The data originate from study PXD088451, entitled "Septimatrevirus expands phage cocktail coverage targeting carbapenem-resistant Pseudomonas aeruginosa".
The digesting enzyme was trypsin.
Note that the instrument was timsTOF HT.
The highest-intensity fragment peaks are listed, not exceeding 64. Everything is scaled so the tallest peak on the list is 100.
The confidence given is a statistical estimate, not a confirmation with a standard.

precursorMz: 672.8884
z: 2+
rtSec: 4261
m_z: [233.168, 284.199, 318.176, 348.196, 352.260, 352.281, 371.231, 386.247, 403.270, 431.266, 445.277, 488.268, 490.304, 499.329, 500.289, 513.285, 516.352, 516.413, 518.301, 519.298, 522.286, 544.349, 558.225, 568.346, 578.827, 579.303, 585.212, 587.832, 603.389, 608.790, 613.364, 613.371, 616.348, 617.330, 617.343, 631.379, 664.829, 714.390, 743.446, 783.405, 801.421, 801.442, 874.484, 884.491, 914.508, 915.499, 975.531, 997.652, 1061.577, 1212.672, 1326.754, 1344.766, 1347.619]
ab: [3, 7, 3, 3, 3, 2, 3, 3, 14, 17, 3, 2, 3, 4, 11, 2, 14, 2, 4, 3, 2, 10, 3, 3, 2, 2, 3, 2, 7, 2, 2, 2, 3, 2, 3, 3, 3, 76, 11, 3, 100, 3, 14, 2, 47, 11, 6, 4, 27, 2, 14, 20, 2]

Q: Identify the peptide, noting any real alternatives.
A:
1. LGLFLSPSQQVR - almost certain

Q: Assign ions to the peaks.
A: 284.199 -> b3; 403.270 -> a4; 431.266 -> b4; 513.285 -> y4-17; 516.352 -> a5; 522.286 -> y9-18^2+; 544.349 -> b5; 578.827 -> y10-18^2+; 587.832 -> y10^2+; 603.389 -> a6; 613.371 -> b6-18; 616.348 -> y11^2+; 617.330 -> y5; 631.379 -> b6; 714.390 -> y6; 783.405 -> y7-18; 801.421 -> y7; 914.508 -> y8; 1061.577 -> y9; 1344.766 -> prec

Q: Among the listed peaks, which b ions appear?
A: b3, b4, b5 and b6.

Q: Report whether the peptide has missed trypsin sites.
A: None present.

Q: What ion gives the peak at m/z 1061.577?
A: m/z 1061.577 is labelled y9, which refers to the last 9 residues (FLSPSQQVR), charge 1+.